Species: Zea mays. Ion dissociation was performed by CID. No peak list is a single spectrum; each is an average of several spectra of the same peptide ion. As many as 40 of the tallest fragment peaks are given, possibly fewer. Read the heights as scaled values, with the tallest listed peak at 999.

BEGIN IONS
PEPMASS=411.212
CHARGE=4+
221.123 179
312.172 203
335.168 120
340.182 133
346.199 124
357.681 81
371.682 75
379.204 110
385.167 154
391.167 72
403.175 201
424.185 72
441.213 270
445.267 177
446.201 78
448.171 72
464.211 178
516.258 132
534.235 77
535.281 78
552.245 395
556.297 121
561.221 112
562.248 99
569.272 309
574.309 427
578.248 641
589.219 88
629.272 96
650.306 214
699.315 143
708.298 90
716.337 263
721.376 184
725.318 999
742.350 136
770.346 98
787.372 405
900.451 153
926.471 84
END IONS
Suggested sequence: IHQHPELAFQEHR, probability 99%
Modified residues: none | Calculated mass: 1640.8172 Da | Share of listed intensity explained: 55%
Peak assignments: 312.172 (y2), 340.182 (int(PEL)), 371.682 (b6(2+)), 379.204 (b3), 403.175 (int(HQH)), 424.185 (y3-NH3), 441.213 (y3), 516.258 (b4), 552.245 (y4-NH3), 569.272 (y4), 699.315 (y5-NH3), 716.337 (y5), 725.318 (b6-NH3), 742.350 (b6), 770.346 (y6-NH3), 787.372 (y6), 900.451 (y7), 926.471 (b8)